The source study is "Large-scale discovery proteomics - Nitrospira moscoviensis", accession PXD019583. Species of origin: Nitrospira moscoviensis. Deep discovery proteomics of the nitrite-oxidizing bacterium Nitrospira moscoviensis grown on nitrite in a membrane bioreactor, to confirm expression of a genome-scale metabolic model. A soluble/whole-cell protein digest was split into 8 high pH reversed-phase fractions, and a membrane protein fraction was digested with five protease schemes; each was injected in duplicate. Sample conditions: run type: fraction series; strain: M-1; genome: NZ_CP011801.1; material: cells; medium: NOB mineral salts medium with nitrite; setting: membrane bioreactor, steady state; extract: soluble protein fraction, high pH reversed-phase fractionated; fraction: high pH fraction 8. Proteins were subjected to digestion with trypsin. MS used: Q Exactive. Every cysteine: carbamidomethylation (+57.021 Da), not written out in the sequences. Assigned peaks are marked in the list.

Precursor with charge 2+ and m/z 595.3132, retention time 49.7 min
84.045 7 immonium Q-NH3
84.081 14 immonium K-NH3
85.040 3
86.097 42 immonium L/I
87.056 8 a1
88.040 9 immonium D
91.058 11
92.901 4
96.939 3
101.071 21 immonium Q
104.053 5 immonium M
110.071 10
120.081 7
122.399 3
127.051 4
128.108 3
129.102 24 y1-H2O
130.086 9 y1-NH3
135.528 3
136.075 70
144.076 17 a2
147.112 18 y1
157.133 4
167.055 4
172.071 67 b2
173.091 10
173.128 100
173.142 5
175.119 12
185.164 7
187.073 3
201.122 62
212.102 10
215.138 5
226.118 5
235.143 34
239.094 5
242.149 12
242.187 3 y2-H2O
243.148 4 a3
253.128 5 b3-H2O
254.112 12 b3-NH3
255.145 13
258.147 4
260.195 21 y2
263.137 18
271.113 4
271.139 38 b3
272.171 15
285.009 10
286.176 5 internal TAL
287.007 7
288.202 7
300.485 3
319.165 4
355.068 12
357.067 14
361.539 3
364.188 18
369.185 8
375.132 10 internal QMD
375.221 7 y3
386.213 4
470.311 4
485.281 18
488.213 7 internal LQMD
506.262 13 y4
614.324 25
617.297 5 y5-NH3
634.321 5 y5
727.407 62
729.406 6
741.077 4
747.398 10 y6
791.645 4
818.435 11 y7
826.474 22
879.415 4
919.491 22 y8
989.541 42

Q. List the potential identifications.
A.
- NGVTALQMDIK	99%
Apparently also in the isolation window: TVYVLEVNPR/2 at m/z 595.33, with 175.119 -> y1; 201.122 -> b2; 272.171 -> y2; 386.213 -> y3; 485.281 -> y4; 614.324 -> y5; 727.407 -> y6; 826.474 -> y7; 989.541 -> y8